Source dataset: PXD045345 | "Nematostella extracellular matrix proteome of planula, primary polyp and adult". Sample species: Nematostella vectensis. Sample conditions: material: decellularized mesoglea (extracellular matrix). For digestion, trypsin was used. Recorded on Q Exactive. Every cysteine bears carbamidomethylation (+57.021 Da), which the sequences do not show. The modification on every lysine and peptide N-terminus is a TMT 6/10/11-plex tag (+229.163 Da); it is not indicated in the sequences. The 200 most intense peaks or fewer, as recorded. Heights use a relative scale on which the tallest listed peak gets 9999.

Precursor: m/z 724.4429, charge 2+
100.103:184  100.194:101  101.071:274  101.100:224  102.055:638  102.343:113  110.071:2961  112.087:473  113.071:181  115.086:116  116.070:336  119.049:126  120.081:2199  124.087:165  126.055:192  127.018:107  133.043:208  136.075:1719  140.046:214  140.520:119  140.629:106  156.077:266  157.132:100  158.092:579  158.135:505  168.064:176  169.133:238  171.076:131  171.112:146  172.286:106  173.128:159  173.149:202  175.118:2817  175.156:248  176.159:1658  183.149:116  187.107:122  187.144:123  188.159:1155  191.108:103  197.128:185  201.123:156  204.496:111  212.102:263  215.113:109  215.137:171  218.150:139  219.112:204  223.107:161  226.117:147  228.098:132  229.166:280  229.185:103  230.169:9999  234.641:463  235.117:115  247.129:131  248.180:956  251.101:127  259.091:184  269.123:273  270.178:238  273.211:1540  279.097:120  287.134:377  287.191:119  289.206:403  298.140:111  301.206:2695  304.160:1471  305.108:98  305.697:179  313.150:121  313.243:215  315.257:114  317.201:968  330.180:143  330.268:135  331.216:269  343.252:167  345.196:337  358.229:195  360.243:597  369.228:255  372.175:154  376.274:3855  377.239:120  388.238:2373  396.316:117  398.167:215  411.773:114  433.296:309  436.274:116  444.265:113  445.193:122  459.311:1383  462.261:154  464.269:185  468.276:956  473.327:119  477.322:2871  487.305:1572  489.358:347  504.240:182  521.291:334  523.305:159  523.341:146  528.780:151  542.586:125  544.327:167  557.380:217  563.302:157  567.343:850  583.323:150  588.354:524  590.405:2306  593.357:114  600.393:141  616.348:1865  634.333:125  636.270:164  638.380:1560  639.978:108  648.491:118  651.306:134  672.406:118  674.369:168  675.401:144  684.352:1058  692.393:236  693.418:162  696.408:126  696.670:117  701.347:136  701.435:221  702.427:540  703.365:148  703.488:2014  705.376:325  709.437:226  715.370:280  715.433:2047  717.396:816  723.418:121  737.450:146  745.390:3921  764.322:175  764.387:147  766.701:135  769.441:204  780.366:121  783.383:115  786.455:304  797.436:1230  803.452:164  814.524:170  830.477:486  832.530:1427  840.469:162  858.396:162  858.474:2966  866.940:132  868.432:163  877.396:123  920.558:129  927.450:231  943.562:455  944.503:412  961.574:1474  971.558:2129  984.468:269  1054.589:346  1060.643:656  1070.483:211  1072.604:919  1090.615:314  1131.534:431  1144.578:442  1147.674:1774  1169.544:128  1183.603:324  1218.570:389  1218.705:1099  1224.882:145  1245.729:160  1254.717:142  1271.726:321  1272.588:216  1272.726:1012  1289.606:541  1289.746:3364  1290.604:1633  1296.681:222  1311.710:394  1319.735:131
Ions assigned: Imm-E (102.055) | internal SV (187.107) | internal LT-CO (187.144) | internal LT-H2O (197.128) | internal LT (215.137) | tag ion (230.169) | internal EE (259.091) | a1+ (273.211) | b1+ (301.206) | a2+ (360.243) | internal EEL (372.175) | y1+ (376.274) | b2+ (388.238) | internal SVEE (445.193) | a3+ (459.311) | y2+ (477.322) | b3+ (487.305) | a4+ (588.354) | y3+ (590.405) | b4+ (616.348) | y4+ (703.488) | precursor-H2O++ (715.433) | a5+ (717.396) | b5+ (745.390) | y5-H2O+ (814.524) | a6+ (830.477) | y5+ (832.530) | b6-H2O+ (840.469) | b6+ (858.474) | y6-H2O+ (943.562) | y6+ (961.574) | b7+ (971.558) | b8-H2O+ (1054.589) | y7+ (1060.643) | b8+ (1072.604) | y8+ (1147.674)
Interpretation: ASVEELLTK (very strong)
Modifications: only the fixed ones
Chemical formula: C59[13C]8H116N12[15N]2O20
Theoretical neutral mass: 1446.8699 Da
Cleavages seen: 8 of 8
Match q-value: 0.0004
Order taken from the database: none